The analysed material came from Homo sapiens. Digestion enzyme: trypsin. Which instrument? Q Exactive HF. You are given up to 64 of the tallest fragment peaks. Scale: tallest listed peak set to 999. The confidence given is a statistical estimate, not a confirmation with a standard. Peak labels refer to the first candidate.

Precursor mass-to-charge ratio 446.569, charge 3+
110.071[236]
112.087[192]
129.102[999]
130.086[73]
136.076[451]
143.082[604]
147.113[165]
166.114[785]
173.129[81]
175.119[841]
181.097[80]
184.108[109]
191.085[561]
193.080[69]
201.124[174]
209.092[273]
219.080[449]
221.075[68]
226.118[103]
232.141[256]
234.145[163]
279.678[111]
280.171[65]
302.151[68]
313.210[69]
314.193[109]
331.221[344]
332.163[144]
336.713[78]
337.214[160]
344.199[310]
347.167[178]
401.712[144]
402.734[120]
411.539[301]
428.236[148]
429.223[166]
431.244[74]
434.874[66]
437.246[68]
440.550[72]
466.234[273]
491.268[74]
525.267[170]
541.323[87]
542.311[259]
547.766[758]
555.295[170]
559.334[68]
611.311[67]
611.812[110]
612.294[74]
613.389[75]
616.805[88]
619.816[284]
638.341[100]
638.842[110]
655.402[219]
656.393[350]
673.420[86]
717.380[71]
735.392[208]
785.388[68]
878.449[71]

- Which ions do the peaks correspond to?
  Imm-R-17 at 112.087, Imm-Y at 136.076, y_2^2 at 166.114, y_1 at 175.119, a_2 at 201.124, y_4^2 at 280.171, y_2-18 at 313.210, y_2-17 at 314.193, y_2 at 331.221, y_4-18 at 541.323, y_4-17 at 542.311, y_8^2 at 555.295, y_4 at 559.334, y_9-17^2 at 611.311, y_9^2 at 619.816, b_7 at 878.449

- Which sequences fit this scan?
  VEYQKMVERR (probable)

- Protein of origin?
  Myosin-1 (MYH1, P12882), residues 803 to 812.

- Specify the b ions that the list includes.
  b7.

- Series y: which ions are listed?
  y1, y2, y4, y8 and y9.